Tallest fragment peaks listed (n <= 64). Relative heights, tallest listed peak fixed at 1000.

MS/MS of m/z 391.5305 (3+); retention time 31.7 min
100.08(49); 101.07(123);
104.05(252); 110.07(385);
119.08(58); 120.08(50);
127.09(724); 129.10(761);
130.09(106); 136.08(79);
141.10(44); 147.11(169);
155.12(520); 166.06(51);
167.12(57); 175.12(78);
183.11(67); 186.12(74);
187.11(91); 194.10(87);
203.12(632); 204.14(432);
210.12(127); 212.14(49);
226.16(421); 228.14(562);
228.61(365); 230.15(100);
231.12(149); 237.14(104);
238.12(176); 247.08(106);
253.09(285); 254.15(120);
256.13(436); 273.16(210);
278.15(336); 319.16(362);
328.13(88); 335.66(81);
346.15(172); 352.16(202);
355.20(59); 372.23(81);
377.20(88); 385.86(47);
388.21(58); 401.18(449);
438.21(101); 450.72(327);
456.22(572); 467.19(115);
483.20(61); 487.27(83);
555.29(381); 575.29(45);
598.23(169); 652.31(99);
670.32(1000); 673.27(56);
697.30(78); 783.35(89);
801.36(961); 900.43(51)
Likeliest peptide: (+43.01)-TKVMDVHDGK (confident, 99%)
Elemental formula: C48H81N15O17S; Mass error: +3.5 ppm; Explained intensity: 71%; From protein: Keratin, type I cytoskeletal 14 (KRT14, P02533); Location: 450-459; Precursor neutral mass: 1171.570 Da; Residues the ladder does not order: T1-K2
What each peak is: 147.11 y1; 204.14 y2; 319.16 y3; 456.22 y4; 228.61 y4²⁺; 555.29 y5; 278.15 y5²⁺; 670.32 y6; 335.66 y6²⁺; 801.36 y7; 401.18 y7²⁺; 900.43 y8; 450.72 y8²⁺; 273.16 b2; 372.23 b3; 129.10 y1-H2O; 130.09 y1-NH3; 186.12 y2-H2O; 187.11 y2-NH3; 438.21 y4-H2O; 652.31 y6-H2O; 783.35 y7-H2O; 256.13 b2-NH3; 355.20 b3-NH3; 385.86 precursor-NH3³⁺; 203.12 internal-VM-CO; 231.12 internal-VM; 237.14 internal-VH; 247.08 internal-MD; 253.09 internal-HD; 346.15 internal-VMD; 352.16 internal-DVH; 467.19 internal-DVHD; 483.20 internal-MDVH; 104.05 imm. M; 110.07 imm. H

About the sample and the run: Organism(s): Homo sapiens. The proteins underwent trypsin digestion. The experiment used HCD for fragmentation.